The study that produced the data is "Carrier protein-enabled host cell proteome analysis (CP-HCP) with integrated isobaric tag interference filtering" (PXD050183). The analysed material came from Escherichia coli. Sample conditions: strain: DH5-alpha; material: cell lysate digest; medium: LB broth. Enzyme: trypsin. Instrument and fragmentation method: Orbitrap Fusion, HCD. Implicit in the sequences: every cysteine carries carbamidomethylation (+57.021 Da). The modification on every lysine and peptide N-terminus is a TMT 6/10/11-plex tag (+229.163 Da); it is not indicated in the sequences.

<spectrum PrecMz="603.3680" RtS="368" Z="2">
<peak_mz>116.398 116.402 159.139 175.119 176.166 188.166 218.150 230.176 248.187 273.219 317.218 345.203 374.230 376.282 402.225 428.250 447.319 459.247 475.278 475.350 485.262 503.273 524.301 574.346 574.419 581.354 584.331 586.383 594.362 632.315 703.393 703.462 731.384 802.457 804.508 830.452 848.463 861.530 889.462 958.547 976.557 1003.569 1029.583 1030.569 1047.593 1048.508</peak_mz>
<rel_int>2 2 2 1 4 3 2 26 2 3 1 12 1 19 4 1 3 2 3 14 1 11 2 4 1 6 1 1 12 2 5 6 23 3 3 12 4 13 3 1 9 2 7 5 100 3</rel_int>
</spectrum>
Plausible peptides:
1. SADEVVK, favoured
2. SAEDVVK, outside chance
Two adjacent residues could be the other way round.
Fragment ions (first sequence): 376.28 -> y1; 475.28 -> a3; 475.35 -> y2; 485.26 -> b3-18; 503.27 -> b3; 574.42 -> y3; 594.36 -> parent-18^2; 632.32 -> b4; 703.39 -> a5; 703.46 -> y4; 731.38 -> b5; 802.46 -> a6; 830.45 -> b6